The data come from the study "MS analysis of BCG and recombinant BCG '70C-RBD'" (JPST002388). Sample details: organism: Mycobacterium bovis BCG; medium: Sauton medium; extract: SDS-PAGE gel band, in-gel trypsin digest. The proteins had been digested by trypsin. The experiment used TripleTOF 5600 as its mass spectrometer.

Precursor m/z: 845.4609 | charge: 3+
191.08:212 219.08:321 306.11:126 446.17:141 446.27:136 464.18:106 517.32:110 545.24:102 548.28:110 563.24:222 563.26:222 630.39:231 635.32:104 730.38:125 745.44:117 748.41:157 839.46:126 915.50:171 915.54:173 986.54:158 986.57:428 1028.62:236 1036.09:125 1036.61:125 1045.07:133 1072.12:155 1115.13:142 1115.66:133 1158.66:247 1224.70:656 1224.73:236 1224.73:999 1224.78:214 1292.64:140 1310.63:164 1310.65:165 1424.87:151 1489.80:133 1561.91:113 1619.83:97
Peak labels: y4 = 446.27, y5 +A = 517.32, y6 +I = 630.39, y10 = 1028.62, y12 +PV = 1224.73, y14 +SI = 1424.87, y15 +H = 1561.91, y19(2+) = 986.57, y20(2+) +V = 1036.09, y22(2+) +SA = 1115.13, y23(2+) +S = 1158.66, b2 +M(+15.99)A = 219.08, b3 +S = 306.11, b5 +SA = 464.18, b6 +V = 563.26, b13 = 1310.65, b16 +PVI = 1619.83, b21(2+) = 1045.07, b5-18 = 446.17, b6-18 = 545.24, b13-18 = 1292.64, a2 = 191.08, prec-18(3+) = 839.46, int. PEALHS = 635.32
Sequence: M(+15.99)ASSAVPEALHSIPVIAVDIAAVTR [99%]
Molecular formula: C111H188N30O35S
Mass error: +1.4 ppm
Matched intensity: 52%
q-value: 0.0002
Order not shown by the fragments: M1-A2, S4-A5, P7-L10, S12-I13, P14-V15, A17-D19, A22-R25